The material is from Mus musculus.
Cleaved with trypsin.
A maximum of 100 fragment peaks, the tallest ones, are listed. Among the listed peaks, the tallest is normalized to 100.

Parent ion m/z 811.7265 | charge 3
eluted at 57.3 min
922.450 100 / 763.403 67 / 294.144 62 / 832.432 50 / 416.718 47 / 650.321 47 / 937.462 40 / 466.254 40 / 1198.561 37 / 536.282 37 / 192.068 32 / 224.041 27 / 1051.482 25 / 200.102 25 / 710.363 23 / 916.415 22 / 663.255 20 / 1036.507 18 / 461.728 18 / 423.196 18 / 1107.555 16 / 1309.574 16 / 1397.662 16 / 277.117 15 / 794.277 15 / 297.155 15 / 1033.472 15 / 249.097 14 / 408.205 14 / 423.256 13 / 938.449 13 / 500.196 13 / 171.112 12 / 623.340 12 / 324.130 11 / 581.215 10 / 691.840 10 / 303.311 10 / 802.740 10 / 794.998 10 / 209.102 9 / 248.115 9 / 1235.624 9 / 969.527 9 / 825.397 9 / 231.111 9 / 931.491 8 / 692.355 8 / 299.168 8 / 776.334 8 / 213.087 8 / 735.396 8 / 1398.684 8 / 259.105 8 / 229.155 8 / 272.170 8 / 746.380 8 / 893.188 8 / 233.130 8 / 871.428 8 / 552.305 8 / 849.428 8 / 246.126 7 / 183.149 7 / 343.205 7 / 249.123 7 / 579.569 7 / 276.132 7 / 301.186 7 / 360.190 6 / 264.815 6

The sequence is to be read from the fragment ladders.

The neutral mass is 2432.158 Da for the 3+ precursor at m/z 811.7265.

Here is the y series, read from the C-terminus and starting from water plus a proton (19.018):
y ion 423.256: +404.238 = an open gap
y ion 552.305: +129.049 = E
y ion 623.340: +71.035 = A
y ion 710.363: +87.023 = S
y ion 825.397: +115.034 = D
y ion 922.450: +97.053 = P
y ion 1051.482: +129.032 = E
y ion 1198.561: +147.079 = F
y ion 1397.662: +199.101 = a gap (could be A + Q, in either order)
Whole peptide (MH+) minus the last y ion: 1035.50 = an open gap

We read the b series from the N-terminus, starting from a proton (1.007):
b2 209.102: +208.095 = a gap (could be A + H, in either order)
b3 324.130: +115.028 = D
b4 423.196: +99.066 = V
b5 536.282: +113.086 = L/I
b6 650.321: +114.039 = N
b7 763.403: +113.082 = L/I
b8 937.462: +174.059 = C(+71.04)
b10 1107.555: +170.093 = a gap (could be A + V, or G + L/I, in either order)
b11 1235.624: +128.069 = Q

The complement of y 1397.662 lies 99.05 from b 937.462: V
The complement of y 1397.662 lies 71.04 from b 1107.555: A

Sequence with mass gaps: [208.095 Da]DVLNLC[Propionamide]VAQFEPDSAE[404.238 Da]. I and L are not distinguished.

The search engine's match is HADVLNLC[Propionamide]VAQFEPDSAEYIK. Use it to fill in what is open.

208.095: HA, 208.096 by calculation
404.238: YIK, 404.242 by calculation
Calculated mass 2432.168 Da; observed 2432.158 Da.

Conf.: confident
Ion assignments:
mz,ion
922.450,y8
763.403,b7
650.321,b6
937.462,b8
1198.561,y10
536.282,b5
1051.482,y9
200.102,int. AQ
710.363,y6
663.255,int. PDSAEY
1036.507,b9
461.728,y8++
423.196,b4
1107.555,b10
1309.574,y11-NH3
1397.662,y12
277.117,int. FE
1033.472,y9-H2O
423.256,y3
500.196,int. PDSAE
171.112,int. VA
623.340,y5
324.130,b3
691.840,b12++
209.102,b2
1235.624,b11
825.397,y7
692.355,y6-H2O
299.168,int. VAQ
213.087,int. PD
259.105,int. FE-H2O
746.380,b7-NH3
552.305,y4
249.123,int. FE-CO
276.132,int. QF